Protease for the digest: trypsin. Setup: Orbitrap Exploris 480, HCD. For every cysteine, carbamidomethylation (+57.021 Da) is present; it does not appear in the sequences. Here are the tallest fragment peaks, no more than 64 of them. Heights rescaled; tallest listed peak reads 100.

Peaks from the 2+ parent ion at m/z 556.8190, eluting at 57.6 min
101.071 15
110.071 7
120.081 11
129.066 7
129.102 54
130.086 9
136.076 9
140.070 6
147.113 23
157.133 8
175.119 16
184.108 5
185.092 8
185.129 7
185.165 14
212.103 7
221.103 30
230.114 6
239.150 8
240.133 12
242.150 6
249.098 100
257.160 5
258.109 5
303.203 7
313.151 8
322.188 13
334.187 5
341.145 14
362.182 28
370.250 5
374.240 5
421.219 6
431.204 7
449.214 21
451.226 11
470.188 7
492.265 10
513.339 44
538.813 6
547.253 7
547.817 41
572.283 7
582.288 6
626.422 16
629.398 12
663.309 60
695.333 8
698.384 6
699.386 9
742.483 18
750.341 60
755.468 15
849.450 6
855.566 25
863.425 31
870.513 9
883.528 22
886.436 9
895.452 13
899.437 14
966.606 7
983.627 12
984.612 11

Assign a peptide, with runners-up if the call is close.
* QTGAEIPLGVK	0.99

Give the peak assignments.
y1-H2O at 129.102; y5 at 513.339; precursor-H2O^2 at 547.817; y1 at 147.113; y9 at 883.528; y6 at 626.422; a1 at 101.071; y7 at 755.468; b4-NH3 at 341.145; y1-NH3 at 130.086; y3 at 303.203; b5-NH3 at 470.188; b2-H2O at 212.103; b2 at 230.114; b6-H2O at 582.288; b9-H2O at 849.450; int. GAE at 258.109
Probable co-eluting peptide: KQILAALNIK (2+), giving b2 at 257.160; y3 at 374.240; y6 at 629.398; y7 at 742.483; y8 at 855.566; y9 at 983.627